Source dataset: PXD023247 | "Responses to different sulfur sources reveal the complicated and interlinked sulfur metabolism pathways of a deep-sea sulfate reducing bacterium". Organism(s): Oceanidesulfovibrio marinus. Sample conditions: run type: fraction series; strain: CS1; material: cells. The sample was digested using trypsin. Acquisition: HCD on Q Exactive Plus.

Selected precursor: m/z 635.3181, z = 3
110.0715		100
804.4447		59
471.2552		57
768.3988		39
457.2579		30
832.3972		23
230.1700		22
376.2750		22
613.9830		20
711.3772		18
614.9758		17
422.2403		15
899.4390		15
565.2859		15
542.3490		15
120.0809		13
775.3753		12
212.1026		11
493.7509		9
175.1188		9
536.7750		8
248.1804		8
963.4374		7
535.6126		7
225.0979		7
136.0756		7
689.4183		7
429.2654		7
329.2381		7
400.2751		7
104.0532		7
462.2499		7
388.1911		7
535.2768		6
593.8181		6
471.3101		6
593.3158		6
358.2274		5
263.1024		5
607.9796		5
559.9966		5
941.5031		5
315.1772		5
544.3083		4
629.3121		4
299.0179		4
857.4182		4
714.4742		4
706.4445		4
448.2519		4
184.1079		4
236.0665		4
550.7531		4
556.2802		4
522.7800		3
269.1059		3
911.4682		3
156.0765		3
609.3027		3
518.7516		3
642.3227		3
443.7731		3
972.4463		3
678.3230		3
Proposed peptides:
1. (tmt)-QALFDHMGPGLEM(ox)GR, probability 0.99
Modifications: a TMT 6/10/11-plex tag on the N-terminus and oxidation on M13
Elemental formula: C79[13C]4H131N22[15N]O24S2
Theoretical neutral mass: 1902.9283 Da
Precursor mass error: +2.2 ppm
Share of listed intensity explained: 70%
Bonds covered: 11 of 14
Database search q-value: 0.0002
Observed mass: 1902.932 Da
Peaks accounted for: 175.1188: y1 | 678.3230: y6 | 775.3753: y7 | 388.1911: y7++ | 832.3972: y8 | 963.4374: y9 | 550.7531: y10++ | 358.2274: b1 | 429.2654: b2 | 542.3490: b3 | 689.4183: b4 | 804.4447: b5 | 941.5031: b6 | 471.2552: b6++ | 536.7750: b7++ | 565.2859: b8++ | 642.3227: b10++ | 315.1772: y3-CH4SO | 711.3772: y7-CH4SO | 768.3988: y8-CH4SO | 899.4390: y9-CH4SO | 518.7516: y10-CH4SO++ | 462.2499: b6-H2O++ | 556.2802: b8-H2O++ | 613.9830: precursor-CH4SO+++ | 629.3121: precursor-H2O+++ | 212.1026: int GPG | 263.1024: int FD | 269.1059: int HM | 104.0532: immonium M | 110.0715: immonium H | 120.0809: immonium F | 230.1700: tag ion